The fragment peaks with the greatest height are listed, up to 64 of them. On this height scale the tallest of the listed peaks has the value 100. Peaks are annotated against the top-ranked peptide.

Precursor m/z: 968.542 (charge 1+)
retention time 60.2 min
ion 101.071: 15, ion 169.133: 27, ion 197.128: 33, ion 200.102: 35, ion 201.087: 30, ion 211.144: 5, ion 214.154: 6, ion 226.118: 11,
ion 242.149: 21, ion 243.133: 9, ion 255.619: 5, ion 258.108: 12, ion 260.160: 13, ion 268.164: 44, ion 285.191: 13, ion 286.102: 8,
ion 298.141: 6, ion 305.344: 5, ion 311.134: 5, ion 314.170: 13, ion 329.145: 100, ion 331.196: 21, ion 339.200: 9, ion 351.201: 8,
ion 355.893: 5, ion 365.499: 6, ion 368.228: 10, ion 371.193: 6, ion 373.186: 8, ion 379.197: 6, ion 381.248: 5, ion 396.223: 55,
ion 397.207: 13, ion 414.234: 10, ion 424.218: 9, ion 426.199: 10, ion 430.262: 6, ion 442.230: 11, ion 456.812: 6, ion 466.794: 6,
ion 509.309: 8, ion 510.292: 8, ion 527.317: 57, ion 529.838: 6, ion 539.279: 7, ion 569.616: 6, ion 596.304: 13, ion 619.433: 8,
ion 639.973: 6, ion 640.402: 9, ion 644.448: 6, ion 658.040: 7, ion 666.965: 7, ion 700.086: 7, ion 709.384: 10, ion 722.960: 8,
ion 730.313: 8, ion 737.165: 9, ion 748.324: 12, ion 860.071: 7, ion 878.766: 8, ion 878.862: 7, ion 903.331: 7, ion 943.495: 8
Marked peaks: 260.160 [y2 +QI] | 331.196 [y3 +A] | 430.262 [y4 +V] | 527.317 [y5 +P] | 640.402 [y6 +L] | 201.087 [b2 +AE] | 329.145 [b3 +Q] | 442.230 [b4 +L] | 539.279 [b5 +P] | 709.384 [b7 +VA] | 242.149 [y2-H2O] | 510.292 [y5-NH3] | 424.218 [b4-H2O] | 414.234 [a4] | 268.164 [int(PVA)] | 339.200 [int(QLP)] | 371.193 [int(EQL)] | 381.248 [int(LPVA)] | 396.223 [int(PVAQ)] | 101.071 [imm(Q)]
Call: AEQLPVAQI
Confidence: confident
Mods: none | Chemical formula: C43H73N11O14 | Calculated mass: 967.5338 Da | Explained intensity: 51% | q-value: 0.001 | Precursor neutral mass: 967.535 Da

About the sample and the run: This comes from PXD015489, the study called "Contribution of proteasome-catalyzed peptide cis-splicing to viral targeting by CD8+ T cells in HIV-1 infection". The sample comes from Homo sapiens. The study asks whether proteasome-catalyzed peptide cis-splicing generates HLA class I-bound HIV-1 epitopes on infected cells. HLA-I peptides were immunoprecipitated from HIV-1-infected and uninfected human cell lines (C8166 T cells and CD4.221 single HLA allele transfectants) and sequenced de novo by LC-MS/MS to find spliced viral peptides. The sample: strain: C8166; material: T cell line cells; treatment: HIV-1 IIIB infection; extract: HLA class I-bound peptides (W6/32 immunoprecipitation). The peptides were analyzed without enzymatic digestion. For these measurements the instrument was Orbitrap Fusion Lumos.